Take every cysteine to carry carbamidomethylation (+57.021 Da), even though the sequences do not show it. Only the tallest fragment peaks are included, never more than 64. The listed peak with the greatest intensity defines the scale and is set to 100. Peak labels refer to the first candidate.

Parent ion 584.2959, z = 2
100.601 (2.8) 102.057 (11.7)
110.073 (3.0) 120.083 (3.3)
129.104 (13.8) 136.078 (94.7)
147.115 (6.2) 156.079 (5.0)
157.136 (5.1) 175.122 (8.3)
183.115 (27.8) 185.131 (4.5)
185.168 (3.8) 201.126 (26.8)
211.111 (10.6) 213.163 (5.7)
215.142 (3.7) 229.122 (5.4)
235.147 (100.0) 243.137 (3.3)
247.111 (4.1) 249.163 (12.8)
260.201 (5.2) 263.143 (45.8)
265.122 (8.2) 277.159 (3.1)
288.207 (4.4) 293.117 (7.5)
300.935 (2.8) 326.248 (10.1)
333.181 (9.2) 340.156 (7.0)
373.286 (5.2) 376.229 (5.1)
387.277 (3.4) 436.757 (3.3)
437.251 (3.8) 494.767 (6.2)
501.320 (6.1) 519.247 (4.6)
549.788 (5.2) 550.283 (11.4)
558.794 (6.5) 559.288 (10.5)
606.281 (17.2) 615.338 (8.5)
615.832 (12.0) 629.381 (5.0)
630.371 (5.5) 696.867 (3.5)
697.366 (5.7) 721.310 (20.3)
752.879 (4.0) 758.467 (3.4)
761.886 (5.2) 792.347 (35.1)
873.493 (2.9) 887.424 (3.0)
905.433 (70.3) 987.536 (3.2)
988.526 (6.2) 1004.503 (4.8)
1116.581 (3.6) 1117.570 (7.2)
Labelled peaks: y1 +K 147.115 | y3 +GE 333.181 | y5 +GE 519.247 | y6 +S 606.281 | y7 +D 721.310 | y8 +A 792.347 | y9 +L 905.433 | y10 +V 1004.503 | b2 +YV 263.143 | b3 +L 376.229 | y1-H2O 129.104 | y9-H2O 887.424 | a2 235.147 | LA-CO internal 157.136 | LA internal 185.131 | VL-CO internal 185.168 | VL internal 213.163 | imm. E 102.057 | imm. Y 136.078
Assignment: YVLADSGEGEK (highly likely)
Modifications: none | Elemental formula: C50H78N12O20 | Share of listed intensity explained: 60% | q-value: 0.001 | Measured neutral mass: 1166.577 Da | Stretches of unproven order: G7-E8, G9-E10

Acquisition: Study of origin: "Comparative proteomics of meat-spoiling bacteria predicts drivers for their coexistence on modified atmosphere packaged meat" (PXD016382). Conditions of this sample: material: bacterial cells; medium: meat simulation medium; time: exponential growth phase. Digestion: trypsin. Fragment spectra were generated by HCD and measured on Q Exactive HF-X.